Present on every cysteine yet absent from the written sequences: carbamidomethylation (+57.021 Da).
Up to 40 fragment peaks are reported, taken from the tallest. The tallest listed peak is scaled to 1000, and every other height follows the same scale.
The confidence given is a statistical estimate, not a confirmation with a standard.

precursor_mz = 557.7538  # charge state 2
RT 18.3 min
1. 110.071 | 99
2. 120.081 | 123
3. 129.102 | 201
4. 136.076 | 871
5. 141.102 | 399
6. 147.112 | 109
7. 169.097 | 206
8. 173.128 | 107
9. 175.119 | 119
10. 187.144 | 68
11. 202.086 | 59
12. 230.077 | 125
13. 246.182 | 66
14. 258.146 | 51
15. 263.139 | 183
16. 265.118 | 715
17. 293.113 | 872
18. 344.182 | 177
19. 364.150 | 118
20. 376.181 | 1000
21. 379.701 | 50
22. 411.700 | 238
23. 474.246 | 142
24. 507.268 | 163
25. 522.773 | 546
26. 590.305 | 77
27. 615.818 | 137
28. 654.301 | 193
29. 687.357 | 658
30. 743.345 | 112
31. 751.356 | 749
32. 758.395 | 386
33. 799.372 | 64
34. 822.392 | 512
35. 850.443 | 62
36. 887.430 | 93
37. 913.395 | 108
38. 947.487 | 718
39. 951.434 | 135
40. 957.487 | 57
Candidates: {"YEAPM[Oxidation]FNAR": "very high"}
PTMs: oxidation on M5; Calculated monoisotopic mass: 1113.4913 Da; Error: +1.5 ppm; Matched intensity: 71%; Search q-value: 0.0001
What each peak is:
120.081,Imm-F
136.076,Imm-Y
141.102,AP-CO internal
169.097,AP internal
175.119,y1
265.118,a2
293.113,b2
344.182,y6-CH4SO²⁺
364.150,b3
376.181,y6²⁺
379.701,y7-CH4SO²⁺
411.700,y7²⁺
507.268,y4
590.305,y5-CH4SO
654.301,y5
687.357,y6-CH4SO
751.356,y6
758.395,y7-CH4SO
822.392,y7
951.434,y8

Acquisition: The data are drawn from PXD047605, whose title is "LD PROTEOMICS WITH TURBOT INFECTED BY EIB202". The material is from Scophthalmus maximus. Peptides were produced with trypsin as the protease. Spectra were recorded on Q Exactive HF using HCD fragmentation.